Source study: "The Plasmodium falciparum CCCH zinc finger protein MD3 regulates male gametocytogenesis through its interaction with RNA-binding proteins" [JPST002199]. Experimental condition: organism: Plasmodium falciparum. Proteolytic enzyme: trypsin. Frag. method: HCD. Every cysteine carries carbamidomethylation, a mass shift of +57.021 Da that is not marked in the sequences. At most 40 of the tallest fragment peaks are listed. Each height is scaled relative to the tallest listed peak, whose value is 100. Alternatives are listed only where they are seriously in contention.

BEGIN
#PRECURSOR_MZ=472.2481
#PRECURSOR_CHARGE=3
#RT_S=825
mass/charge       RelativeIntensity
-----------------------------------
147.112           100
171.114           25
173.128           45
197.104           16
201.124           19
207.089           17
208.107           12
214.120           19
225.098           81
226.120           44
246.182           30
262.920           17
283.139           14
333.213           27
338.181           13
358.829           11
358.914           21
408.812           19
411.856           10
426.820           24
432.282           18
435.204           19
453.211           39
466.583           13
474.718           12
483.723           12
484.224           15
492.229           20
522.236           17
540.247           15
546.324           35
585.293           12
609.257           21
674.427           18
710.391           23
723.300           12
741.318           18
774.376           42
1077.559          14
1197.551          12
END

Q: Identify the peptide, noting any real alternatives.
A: HSLDSSNKNVSVK
Conf.: 99%

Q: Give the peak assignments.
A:
  147.112 y1
  225.098 b2
  173.128 int SL-CO
  453.211 b4
  546.324 y5
  246.182 y2
  333.213 y3
  609.257 b6-H2O
  492.229 b9^2
  214.120 int NV
  435.204 b8^2
  201.124 int SL
  674.427 y6
  741.318 b7
  432.282 y4
  207.089 b2-H2O
  522.236 b5-H2O
  197.104 a2
  540.247 b5
  1077.559 y10
  338.181 b3
  723.300 b7-H2O
  483.723 b9-NH3^2

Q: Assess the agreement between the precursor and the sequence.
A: Error in ppm: +0.9 (calculated m/z 472.2477).

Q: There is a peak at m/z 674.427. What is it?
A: The peak at m/z 674.427 is the ion y6, which here means the last 6 residues (KNVSVK), charge 1+.